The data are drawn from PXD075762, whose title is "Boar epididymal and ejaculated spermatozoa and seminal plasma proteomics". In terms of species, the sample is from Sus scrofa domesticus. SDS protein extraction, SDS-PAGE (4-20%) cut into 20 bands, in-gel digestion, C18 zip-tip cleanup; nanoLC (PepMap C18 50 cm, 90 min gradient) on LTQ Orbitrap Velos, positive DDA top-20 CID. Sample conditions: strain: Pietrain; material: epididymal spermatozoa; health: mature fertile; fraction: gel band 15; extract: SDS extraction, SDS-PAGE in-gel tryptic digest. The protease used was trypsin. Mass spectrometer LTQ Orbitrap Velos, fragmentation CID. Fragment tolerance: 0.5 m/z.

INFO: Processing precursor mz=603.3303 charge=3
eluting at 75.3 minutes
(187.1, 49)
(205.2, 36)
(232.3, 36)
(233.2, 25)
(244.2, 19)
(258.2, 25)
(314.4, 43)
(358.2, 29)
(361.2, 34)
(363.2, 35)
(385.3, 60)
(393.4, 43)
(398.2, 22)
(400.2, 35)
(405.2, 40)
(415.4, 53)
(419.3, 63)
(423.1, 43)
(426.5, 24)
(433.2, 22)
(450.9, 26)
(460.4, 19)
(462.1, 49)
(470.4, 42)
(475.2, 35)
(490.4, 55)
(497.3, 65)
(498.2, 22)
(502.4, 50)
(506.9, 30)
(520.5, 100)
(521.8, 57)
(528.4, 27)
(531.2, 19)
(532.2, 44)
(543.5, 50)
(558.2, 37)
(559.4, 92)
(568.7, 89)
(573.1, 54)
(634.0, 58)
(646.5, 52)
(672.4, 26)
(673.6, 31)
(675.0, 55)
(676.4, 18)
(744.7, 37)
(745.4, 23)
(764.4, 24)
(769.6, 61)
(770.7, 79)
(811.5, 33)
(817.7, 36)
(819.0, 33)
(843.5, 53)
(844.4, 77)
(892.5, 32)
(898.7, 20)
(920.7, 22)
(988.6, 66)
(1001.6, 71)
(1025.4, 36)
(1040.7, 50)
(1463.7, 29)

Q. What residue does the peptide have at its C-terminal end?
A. Arginine (R)

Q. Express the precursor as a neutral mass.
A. 1806.969 Da, i.e. (m/z − 1.00728) × 3.

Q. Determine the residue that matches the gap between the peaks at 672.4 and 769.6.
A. gap=97.2; residue=proline (P); residue mass=97.1

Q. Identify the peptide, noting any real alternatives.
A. {"TLDVLPDGVEPLVVEGR": 0.99}

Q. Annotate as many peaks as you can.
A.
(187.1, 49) a2
(205.2, 36) unassigned
(232.3, 36) y2
(233.2, 25) unassigned
(244.2, 19) unassigned
(258.2, 25) unassigned
(314.4, 43) unassigned
(358.2, 29) unassigned
(361.2, 34) y3
(363.2, 35) unassigned
(385.3, 60) unassigned
(393.4, 43) unassigned
(398.2, 22) unassigned
(400.2, 35) unassigned
(405.2, 40) unassigned
(415.4, 53) unassigned
(419.3, 63) unassigned
(423.1, 43) unassigned
(426.5, 24) unassigned
(433.2, 22) unassigned
(450.9, 26) unassigned
(460.4, 19) y4
(462.1, 49) unassigned
(470.4, 42) unassigned
(475.2, 35) unassigned
(490.4, 55) unassigned
(497.3, 65) unassigned
(498.2, 22) unassigned
(502.4, 50) unassigned
(506.9, 30) unassigned
(520.5, 100) b10(2+)
(521.8, 57) unassigned
(528.4, 27) unassigned
(531.2, 19) unassigned
(532.2, 44) unassigned
(543.5, 50) unassigned
(558.2, 37) unassigned
(559.4, 92) y5
(568.7, 89) b11(2+)
(573.1, 54) unassigned
(634.0, 58) y12(2+)
(646.5, 52) unassigned
(672.4, 26) y6
(673.6, 31) unassigned
(675.0, 55) b13(2+)
(676.4, 18) unassigned
(744.7, 37) unassigned
(745.4, 23) unassigned
(764.4, 24) unassigned
(769.6, 61) y7
(770.7, 79) unassigned
(811.5, 33) b8
(817.7, 36) b16(2+)
(819.0, 33) unassigned
(843.5, 53) unassigned
(844.4, 77) unassigned
(892.5, 32) unassigned
(898.7, 20) y8
(920.7, 22) unassigned
(988.6, 66) unassigned
(1001.6, 71) unassigned
(1025.4, 36) unassigned
(1040.7, 50) unassigned
(1463.7, 29) unassigned

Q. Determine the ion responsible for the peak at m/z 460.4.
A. The signal at m/z 460.4 is annotated y4: the last 4 residues (VEGR), charge 1+.